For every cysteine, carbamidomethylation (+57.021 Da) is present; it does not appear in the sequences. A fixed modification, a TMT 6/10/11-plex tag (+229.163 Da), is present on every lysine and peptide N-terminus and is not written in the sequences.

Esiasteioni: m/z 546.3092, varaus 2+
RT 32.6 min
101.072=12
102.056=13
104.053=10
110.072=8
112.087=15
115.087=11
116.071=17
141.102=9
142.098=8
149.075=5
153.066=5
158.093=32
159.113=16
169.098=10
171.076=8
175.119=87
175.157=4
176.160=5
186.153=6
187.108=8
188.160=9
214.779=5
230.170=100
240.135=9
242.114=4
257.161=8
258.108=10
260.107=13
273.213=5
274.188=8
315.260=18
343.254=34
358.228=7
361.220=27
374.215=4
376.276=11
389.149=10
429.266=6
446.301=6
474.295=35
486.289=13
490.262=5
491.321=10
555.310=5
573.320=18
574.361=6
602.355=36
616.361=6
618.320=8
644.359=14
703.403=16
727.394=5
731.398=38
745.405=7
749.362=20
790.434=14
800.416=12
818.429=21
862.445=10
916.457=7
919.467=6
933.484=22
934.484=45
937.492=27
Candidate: LMQESVR [99%]
Molecular formula: C43[13C]4H83N12[15N]O14S
Calculated mass: 1090.6008 Da
Precursor mass error: +2.8 ppm
Explained intensity: 65%
Bonds covered: 6 of 6
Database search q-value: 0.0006
Source protein: DnaJ homolog subfamily C member 11 (Dnajc11, Q5U458)
Precursor neutral mass: 1090.604 Da
Stretches of unproven order: none
Peaks accounted for:
| m/z | ion |
|---|---|
| 230.17 | tag ion |
| 175.12 | y1 |
| 731.40 | b4 |
| 602.36 | b3 |
| 474.30 | b2 |
| 343.25 | b1 |
| 158.09 | y1-NH3 |
| 361.22 | y3 |
| 818.43 | b5 |
| 749.36 | y6 |
| 315.26 | a1 |
| 703.40 | a4 |
| 159.11 | internal SV-CO |
| 112.09 | imm. R-NH3 |
| 790.43 | a5 |
| 260.11 | internal MQ |
| 102.06 | imm. E |
| 101.07 | imm. Q |
| 800.42 | b5-H2O |
| 104.05 | imm. M |
| 258.11 | internal QE |
| 169.10 | internal SV-H2O |
| 389.15 | internal MQE |
| 257.16 | y2-NH3 |
| 187.11 | internal SV |
| 618.32 | y5 |
| 274.19 | y2 |
| 574.36 | a3 |
| 446.30 | a2 |
| 490.26 | y4 |

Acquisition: The sample was obtained from Mus musculus. Sample details: material: skeletal muscle. The peptides result from digestion with trypsin. These spectra were measured on Q Exactive HF.